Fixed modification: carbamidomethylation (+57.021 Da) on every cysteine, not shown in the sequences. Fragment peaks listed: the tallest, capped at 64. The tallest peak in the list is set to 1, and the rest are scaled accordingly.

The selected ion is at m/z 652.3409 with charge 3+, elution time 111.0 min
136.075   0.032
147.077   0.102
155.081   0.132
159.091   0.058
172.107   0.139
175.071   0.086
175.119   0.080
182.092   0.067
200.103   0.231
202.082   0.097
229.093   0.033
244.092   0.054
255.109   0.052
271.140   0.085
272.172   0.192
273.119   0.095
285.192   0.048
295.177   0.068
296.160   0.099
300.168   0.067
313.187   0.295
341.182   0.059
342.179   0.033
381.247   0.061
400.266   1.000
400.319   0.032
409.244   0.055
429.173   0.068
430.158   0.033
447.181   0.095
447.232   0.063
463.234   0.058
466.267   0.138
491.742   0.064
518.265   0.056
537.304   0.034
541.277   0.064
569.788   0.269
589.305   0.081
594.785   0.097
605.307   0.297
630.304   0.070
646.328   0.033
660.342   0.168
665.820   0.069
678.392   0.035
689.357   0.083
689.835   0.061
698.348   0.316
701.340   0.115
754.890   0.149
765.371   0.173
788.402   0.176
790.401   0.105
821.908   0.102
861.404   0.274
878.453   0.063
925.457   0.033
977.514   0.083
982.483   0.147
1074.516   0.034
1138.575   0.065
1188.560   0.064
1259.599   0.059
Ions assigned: y3 +PRK = 400.266 | y6 +SSD = 689.357 | y8 +GD = 861.404 | y10 +NV = 1074.516 | y12 +GG = 1188.560 | y12^2+ = 594.785 | y13 +A = 1259.599 | y13^2+ = 630.304 | y14^2+ +A = 665.820 | y15^2+ +A = 701.340 | y17^2+ +GA = 765.371 | y18^2+ +L = 821.908 | y19^2+ +L = 878.453 | b2 +QA = 200.103 | b3 +L = 313.187 | b2-H2O = 182.092 | b3-H2O = 295.177 | b3-NH3 = 296.160 | b4-NH3 = 409.244 | b5-NH3 = 466.267 | b6-NH3 = 537.304 | b8-H2O = 678.392 | b12-H2O = 977.514 | a2 = 172.107 | a3 = 285.192 | parent-H2O^3+ = 646.328 | int(SS-CO) = 147.077 | int(SS) = 175.071 | int(GGN) = 229.093 | int(GNV) = 271.140
Leading candidate: QALLGAAAAGGNVGDSSDPRK - 0.90
Modified residues: none | Molecular formula: C80H135N27O30 | Calculated mass: 1953.9868 Da | Precursor error: +7.2 ppm | Share of listed intensity explained: 53% | Bonds covered: 11 of 20 | From protein: Rho GDP-dissociation inhibitor 3 (TRIADDRAFT_63598, B3RMN3) | Location: 43-63 | Observed mass: 1954.001 Da | Order not shown by the fragments: Q1-A2, G5-A6, N12-V13, G14-D15, S16-D18, P19-K21

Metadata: The biological material was derived from Trichoplax sp. H2. Recorded for this sample: material: whole animals. Proteins were cut into peptides with trypsin. Setup: Q Exactive, HCD.